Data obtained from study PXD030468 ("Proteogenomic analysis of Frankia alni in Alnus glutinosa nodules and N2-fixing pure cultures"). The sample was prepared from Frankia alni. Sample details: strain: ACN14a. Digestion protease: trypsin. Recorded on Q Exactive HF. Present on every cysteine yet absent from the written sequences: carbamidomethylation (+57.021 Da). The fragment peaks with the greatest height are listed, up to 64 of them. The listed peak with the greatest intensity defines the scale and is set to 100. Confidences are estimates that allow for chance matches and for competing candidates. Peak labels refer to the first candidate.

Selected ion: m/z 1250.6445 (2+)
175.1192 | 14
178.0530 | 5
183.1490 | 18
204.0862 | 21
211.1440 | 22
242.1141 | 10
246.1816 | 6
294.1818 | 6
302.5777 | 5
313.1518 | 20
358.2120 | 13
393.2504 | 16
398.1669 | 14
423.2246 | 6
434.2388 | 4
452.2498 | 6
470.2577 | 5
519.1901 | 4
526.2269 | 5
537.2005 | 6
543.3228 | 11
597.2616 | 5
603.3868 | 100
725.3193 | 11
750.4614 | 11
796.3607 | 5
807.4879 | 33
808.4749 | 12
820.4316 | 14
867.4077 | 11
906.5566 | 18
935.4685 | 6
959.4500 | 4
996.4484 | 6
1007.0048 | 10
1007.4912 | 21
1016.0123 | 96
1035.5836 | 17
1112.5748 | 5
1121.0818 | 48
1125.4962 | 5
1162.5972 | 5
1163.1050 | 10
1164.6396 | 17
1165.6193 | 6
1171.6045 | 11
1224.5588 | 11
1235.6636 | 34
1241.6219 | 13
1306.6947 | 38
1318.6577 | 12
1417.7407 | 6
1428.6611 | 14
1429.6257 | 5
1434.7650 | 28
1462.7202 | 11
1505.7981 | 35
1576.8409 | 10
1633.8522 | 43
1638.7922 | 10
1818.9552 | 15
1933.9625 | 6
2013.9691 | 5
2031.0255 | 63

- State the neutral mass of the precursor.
  Applying (m/z − 1.00728) × 2 yields 2499.274 Da.

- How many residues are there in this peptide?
  25 amino acid residues.

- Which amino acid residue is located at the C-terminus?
  It is lysine (K).

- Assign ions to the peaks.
  183.1490 -> internal-PL-CO | 211.1440 -> internal-PL | 242.1141 -> b3-H2O | 246.1816 -> y2 | 358.2120 -> internal-FPL | 393.2504 -> y3 | 398.1669 -> internal-PDGQ | 423.2246 -> internal-PLPD | 452.2498 -> b5-H2O | 470.2577 -> b5 | 526.2269 -> internal-PDGQGA | 603.3868 -> y5 | 750.4614 -> y6 | 807.4879 -> y7 | 867.4077 -> b9 | 906.5566 -> y8 | 1007.0048 -> y20-H2O 2+ | 1007.4912 -> y20-NH3 2+ | 1016.0123 -> y20 2+ | 1035.5836 -> y9 | 1112.5748 -> y22-NH3 2+ | 1121.0818 -> y22 2+ | 1162.5972 -> y23-H2O 2+ | 1163.1050 -> y23-NH3 2+ | 1164.6396 -> y10 | 1171.6045 -> y23 2+ | 1235.6636 -> y11 | 1241.6219 -> parent-H2O 2+ | 1306.6947 -> y12 | 1318.6577 -> b15-H2O | 1417.7407 -> y13-NH3 | 1434.7650 -> y13 | 1505.7981 -> y14 | 1576.8409 -> y15 | 1633.8522 -> y16 | 1818.9552 -> y18 | 1933.9625 -> y19 | 2013.9691 -> y20-NH3 | 2031.0255 -> y20

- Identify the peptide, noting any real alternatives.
  ASTPLPDGQGAAQAAEEVGFPLFVK
Assignment confidence: very strong

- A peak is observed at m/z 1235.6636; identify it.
  The peak at m/z 1235.6636 is y11: the last 11 residues (AEEVGFPLFVK), charge 1+.

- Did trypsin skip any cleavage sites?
  Count: 0.

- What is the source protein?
  Pyruvate carboxylase (FRAAL0680, Q0RSV0), residues 143 to 167.